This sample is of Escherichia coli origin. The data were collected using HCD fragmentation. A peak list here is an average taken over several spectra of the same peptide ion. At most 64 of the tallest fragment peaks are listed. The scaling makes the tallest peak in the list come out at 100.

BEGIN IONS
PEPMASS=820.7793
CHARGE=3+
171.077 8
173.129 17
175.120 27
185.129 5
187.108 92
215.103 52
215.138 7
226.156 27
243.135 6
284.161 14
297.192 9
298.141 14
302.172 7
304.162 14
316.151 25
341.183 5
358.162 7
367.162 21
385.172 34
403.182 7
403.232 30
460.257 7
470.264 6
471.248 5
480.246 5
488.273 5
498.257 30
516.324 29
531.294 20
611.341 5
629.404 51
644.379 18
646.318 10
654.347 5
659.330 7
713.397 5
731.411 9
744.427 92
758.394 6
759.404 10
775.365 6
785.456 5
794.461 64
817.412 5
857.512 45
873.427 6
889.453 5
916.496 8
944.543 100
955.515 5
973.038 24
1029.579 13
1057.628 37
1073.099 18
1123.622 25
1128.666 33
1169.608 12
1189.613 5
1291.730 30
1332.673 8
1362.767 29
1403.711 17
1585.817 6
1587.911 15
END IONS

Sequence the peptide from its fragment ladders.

Neutral precursor mass: 2459.316 Da, from m/z 820.7793 at charge 3+.

y ladder (C-terminus first), start = water + proton (19.018):
y1 175.120: +156.102 = R
y2 304.162: +129.042 = E
y3 403.232: +99.070 = V
y5 629.404: +226.172 = a mass that would fit L/I + L/I
y6 744.427: +115.023 = D
y7 857.512: +113.085 = L/I
y8 944.543: +87.031 = S
y9 1057.628: +113.085 = L/I
y10 1128.666: +71.038 = A
y11 1291.730: +163.064 = Y
y12 1362.767: +71.037 = A
y14 1587.911: +225.144 = perhaps K + P (order unknown)
Delta (MH+ - last y): 872.41 = an unassigned stretch

b series read N-terminus first; origin at a proton (1.007):
b2 215.103: +214.096 = perhaps D + V (order unknown)
b3 316.151: +101.048 = T
b4 403.182: +87.031 = S
b? 758.394: +355.212 = an unassigned stretch
b? 873.427: +115.033 = D
b? 1169.608: +296.181 = an unassigned stretch
b? 1332.673: +163.065 = Y
b? 1403.711: +71.038 = A

From these steps alone: [214.096]TS[355.212]D[225.144]AYALSLD[226.172]VER. Mass does not tell L from I, so L stands for either.

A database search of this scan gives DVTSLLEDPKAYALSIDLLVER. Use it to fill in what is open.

214.096 Da is DV, whose residues add up to 214.095.
355.212 Da is LLE, whose residues add up to 355.211.
225.144 Da is PK, whose residues add up to 225.148.
226.172 Da is LL, whose residues add up to 226.168.
The whole peptide comes to 2459.316 Da, against 2459.316 measured.

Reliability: 99%
Interpreted peaks:
* 175.12 = y1
* 304.16 = y2
* 403.23 = y3
* 629.40 = y5
* 744.43 = y6
* 857.51 = y7
* 944.54 = y8
* 1057.63 = y9
* 1128.67 = y10
* 1291.73 = y11
* 1362.77 = y12
* 1587.91 = y14
* 794.46 = y14^2+
* 1073.10 = y19^2+
* 1123.62 = y20^2+
* 215.10 = b2
* 316.15 = b3
* 403.18 = b4
* 758.39 = b7
* 873.43 = b8
* 1169.61 = b11
* 1332.67 = b12
* 1403.71 = b13
* 785.46 = y14-H2O^2+
* 298.14 = b3-H2O
* 385.17 = b4-H2O
* 498.26 = b5-H2O
* 611.34 = b6-H2O
* 1585.82 = b15-H2O
* 187.11 = a2
* 185.13 = internal-AL
* 215.14 = internal-LE-CO
* 226.16 = internal-PK
* 243.14 = internal-LE
* 284.16 = internal-TSL-H2O
* 297.19 = internal-PKA
* 302.17 = internal-TSL
* 341.18 = internal-DPK
* 358.16 = internal-LED
* 460.26 = internal-PKAY
* 471.25 = internal-LLED
* 531.29 = internal-PKAYA
* 644.38 = internal-PKAYAL